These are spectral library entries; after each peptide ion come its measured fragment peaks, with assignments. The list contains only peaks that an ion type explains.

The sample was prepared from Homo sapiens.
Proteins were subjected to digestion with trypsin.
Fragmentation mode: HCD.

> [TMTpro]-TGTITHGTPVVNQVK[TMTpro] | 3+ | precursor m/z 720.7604
(110.071, 100) "immonium H"
(169.134, 26) "int(PV-CO)"
(195.087, 11) "int(HG)"
(197.128, 21) "int(PV)"
(239.114, 6) "int(TH)"
(243.109, 5) "int(NQ)"
(296.135, 9) "int(THG)"
(296.197, 6) "int(PVV)"
(305.216, 13) "whole tag"
(342.176, 6) "int(VNQ)"
(406.265, 7) "b1"
(449.260, 14) "b6-H2O++"
(451.321, 82) "y1"
(458.265, 26) "b6++"
(486.776, 68) "b7++"
(528.294, 29) "b8-H2O++"
(537.300, 53) "b8++"
(544.344, 6) "y7++"
(550.389, 44) "y2"
(564.333, 31) "b3"
(576.820, 8) "b9-H2O++"
(585.823, 8) "b9++"
(626.355, 6) "b10-H2O++"
(635.360, 19) "b10++"
(649.422, 12) "a4"
(659.404, 6) "b4-H2O"
(661.424, 8) "y3-NH3"
(677.415, 47) "b4"
(678.450, 19) "y3"
(741.916, 7) "b12++"
(760.453, 23) "b5-H2O"
(775.464, 9) "y4-NH3"
(778.463, 78) "b5"
(792.490, 52) "y4"
(887.531, 8) "a6"
(891.558, 29) "y5"
(915.527, 13) "b6"
(972.541, 11) "b7"
(1045.599, 7) "a8"
(1070.658, 5) "y7-NH3"
(1073.596, 14) "b8"
(1087.680, 25) "y7"
Est. probability: 99%